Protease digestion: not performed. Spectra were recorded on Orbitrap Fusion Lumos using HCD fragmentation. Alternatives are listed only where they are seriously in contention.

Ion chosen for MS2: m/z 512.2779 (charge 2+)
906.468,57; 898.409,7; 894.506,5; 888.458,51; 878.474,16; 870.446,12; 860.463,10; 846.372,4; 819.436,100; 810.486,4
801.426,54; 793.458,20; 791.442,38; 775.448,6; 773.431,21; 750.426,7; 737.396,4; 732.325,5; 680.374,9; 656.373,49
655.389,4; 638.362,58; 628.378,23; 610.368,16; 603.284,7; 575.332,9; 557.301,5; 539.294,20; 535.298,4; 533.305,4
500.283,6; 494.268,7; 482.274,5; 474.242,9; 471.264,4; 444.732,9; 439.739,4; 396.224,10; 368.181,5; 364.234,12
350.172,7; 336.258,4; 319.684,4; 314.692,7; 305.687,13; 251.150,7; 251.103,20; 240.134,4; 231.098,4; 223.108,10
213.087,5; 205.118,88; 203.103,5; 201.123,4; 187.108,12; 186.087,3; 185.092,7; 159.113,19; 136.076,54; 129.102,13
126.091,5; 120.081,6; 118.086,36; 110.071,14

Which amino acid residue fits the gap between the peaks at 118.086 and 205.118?
The interval measures 87.032 and matches serine (S), residue mass 87.032.

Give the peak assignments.
mz,ion
819.436,b7
205.118,y2
638.362,b6-18
906.468,b8
136.076,imm Y
801.426,b7-18
888.458,b8-18
656.373,b6
791.442,a7
118.086,y1
628.378,a6
793.458,y7
539.294,b5-18
251.103,YS internal
878.474,a8
187.108,y2-18
223.108,YS-28 internal
444.732,b8-18^2
680.374,y6
350.172,y3-18
500.283,b4
775.448,y7-18
368.181,y3
213.087,b2-18
203.103,a2
482.274,b4-18
894.506,y8
557.301,b5
319.684,b6-18^2
231.098,b2

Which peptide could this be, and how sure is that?
ETIRGVYSV
Estimated probability: 99%

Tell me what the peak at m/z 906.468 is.
At m/z 906.468 the ion is b8, which denotes the first 8 residues (ETIRGVYS), charge 1+.

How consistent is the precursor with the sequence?
A theoretical m/z of 512.2771 puts the error at +1.5 ppm.